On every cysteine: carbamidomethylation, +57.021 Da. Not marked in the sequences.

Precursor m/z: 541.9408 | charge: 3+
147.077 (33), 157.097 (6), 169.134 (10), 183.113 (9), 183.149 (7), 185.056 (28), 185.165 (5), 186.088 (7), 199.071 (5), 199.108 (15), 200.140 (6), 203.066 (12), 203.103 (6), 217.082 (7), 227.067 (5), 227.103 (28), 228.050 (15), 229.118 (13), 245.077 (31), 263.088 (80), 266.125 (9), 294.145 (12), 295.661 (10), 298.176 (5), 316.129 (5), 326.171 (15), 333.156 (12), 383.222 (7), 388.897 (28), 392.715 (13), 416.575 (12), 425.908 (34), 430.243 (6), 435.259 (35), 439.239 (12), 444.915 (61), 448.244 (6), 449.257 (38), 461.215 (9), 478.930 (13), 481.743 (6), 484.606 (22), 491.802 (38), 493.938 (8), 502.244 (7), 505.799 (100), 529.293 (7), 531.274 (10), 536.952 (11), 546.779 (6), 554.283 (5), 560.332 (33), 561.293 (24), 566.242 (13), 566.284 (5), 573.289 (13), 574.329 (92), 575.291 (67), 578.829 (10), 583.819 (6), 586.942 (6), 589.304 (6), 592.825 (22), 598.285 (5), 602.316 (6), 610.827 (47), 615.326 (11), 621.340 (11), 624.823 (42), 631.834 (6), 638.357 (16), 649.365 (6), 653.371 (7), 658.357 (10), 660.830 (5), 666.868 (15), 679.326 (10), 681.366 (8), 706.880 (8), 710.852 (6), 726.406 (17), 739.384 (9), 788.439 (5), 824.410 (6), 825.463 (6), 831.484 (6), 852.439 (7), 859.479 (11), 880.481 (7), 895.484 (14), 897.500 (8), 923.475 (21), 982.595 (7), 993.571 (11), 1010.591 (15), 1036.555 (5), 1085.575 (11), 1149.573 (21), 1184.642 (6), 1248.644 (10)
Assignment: VGTKRYM(ox)APEVLDE (prob. 0.90)
Chemical formula: C70H114N18O24S | Mass error: +1.9 ppm | Intensity explained: 22% | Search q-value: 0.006 | Order taken from the database: V1-G2, T3-M7, P9-E10, D13-E14
Assigned peaks: 157.097 b2, 245.077 y2-H2O, 263.088 y2, 566.284 b10-H2O++, 575.291 b10++, 624.823 b11++, 681.366 b12++, 788.439 b7-CH4SO, 852.439 b7, 859.479 b8-CH4SO, 895.484 a8, 923.475 b8, 1085.575 b10-CH4SO, 1149.573 b10, 1184.642 b11-CH4SO, 1248.644 b11

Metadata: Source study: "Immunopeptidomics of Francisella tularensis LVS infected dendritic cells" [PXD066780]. No protease digestion was performed before the peptides were measured. Recorded on Q Exactive.